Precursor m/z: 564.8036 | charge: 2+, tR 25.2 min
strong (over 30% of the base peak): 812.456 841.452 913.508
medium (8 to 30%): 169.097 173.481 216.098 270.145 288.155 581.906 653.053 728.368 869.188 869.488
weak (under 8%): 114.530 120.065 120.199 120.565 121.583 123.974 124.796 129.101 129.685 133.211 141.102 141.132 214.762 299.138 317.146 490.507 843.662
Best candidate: SQTPSRAIPAT
Match confidence: 99%
Mods: none
Intensity explained: 73%
From protein: Eukaryotic translation initiation factor 4E-binding protein 1 (EIF4EBP1, Q13541)
Neutral mass: 1127.593 Da
Residues the ladder does not order: S1-Q2, P4-A7, P9-A10
Assignments:
ion	m/z
y1	120.065
int. PA-CO	141.102
int. PA	169.097
b2	216.098
y3-H2O	270.145
y3	288.155
b3-H2O	299.138
b3	317.146
b7	728.368
y8	812.456
b8	841.452
y9	913.508

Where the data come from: The specimen is from Homo sapiens. Sample conditions: run type: fraction series; strain: SK-N-MC expressing HLA-A*02:01; material: cells; health: Ewing sarcoma; treatment: untreated; extract: HLA class I peptides (bb7.2 immunoprecipitation); fraction: 9. Sample preparation did not include digestion with a protease. Source instrument: Orbitrap Fusion.